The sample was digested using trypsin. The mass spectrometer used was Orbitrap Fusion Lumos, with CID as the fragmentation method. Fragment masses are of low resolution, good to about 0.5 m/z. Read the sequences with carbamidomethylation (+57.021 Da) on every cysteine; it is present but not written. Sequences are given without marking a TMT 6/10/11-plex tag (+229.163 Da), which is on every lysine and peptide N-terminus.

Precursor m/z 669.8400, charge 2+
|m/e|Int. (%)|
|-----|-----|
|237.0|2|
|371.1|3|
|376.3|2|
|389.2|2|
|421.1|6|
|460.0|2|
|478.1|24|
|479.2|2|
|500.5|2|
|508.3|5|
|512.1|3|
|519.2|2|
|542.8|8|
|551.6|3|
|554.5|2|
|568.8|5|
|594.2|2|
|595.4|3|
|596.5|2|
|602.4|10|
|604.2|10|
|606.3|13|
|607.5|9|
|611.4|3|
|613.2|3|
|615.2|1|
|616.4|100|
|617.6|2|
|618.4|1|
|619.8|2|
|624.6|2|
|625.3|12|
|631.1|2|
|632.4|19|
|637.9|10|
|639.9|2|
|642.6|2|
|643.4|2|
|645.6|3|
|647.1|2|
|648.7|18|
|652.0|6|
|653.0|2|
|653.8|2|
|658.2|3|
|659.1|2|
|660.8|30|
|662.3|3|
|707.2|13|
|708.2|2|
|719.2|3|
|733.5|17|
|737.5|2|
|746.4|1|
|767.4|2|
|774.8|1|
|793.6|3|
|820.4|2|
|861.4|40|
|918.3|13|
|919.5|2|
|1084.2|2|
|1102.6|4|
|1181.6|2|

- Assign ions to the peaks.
  237.0 (y2) | 421.1 (y4) | 478.1 (y5) | 479.2 (y5 M+1) | 604.2 (a4) | 606.3 (y6) | 632.4 (b4) | 660.8 (prec-H2O(2+)) | 707.2 (y7) | 708.2 (y7 M+1) | 733.5 (b5) | 861.4 (b6) | 918.3 (b7) | 919.5 (b7 M+1) | 1102.6 (b9)

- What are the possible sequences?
  DSSITQGPSFA (prob. 0.99)